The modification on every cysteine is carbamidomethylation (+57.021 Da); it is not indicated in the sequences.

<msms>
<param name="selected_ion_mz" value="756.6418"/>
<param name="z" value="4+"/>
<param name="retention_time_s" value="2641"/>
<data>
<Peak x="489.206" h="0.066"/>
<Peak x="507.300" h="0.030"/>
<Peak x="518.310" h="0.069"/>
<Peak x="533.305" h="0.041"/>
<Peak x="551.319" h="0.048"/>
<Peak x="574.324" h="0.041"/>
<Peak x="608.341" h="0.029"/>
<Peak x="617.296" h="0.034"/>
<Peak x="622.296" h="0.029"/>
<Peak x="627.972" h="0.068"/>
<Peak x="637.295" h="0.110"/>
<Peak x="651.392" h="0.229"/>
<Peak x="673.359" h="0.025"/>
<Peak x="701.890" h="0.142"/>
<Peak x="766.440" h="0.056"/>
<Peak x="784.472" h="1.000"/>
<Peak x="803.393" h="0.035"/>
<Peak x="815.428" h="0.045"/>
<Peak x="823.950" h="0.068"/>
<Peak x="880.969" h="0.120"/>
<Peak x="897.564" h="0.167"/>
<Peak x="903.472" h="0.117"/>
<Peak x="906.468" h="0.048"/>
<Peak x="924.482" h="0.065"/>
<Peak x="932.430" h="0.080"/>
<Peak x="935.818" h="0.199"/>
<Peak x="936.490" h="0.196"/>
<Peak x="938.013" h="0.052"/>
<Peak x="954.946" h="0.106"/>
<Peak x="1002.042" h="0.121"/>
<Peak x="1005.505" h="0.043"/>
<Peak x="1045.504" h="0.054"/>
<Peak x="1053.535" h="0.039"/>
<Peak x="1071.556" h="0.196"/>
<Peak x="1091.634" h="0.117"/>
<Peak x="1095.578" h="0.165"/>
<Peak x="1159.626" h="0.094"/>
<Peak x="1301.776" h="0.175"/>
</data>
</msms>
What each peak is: 574.324 = y5; 784.472 = y7 +PL; 897.564 = y8 +L; 1091.634 = y10 +GH; 1301.776 = y12 +PL; 651.392 = y12^2; 766.440 = y14^2 +ET; 823.950 = y15^2 +D; 880.969 = y16^2 +N; 1002.042 = y18^2 +EL; 903.472 = y23^3; 935.818 = y24^3 +P; 815.428 = y15-NH3^2; 518.310 = int PLGHL; 617.296 = int PDEFK
Matches: {"AFPDEFKWELNDETPLGHLPLTNALR": "highly likely, 90%"}
Molecular formula: C139H207N35O41 | Monoisotopic mass: 3022.5189 Da | Mass error: +6.4 ppm | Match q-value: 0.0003 | Taxon: Arabidopsis thaliana

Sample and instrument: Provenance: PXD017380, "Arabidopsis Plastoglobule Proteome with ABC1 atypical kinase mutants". Source species: Arabidopsis thaliana. Digestion of the proteins employed trypsin. Mass spectrometer used: Q Exactive.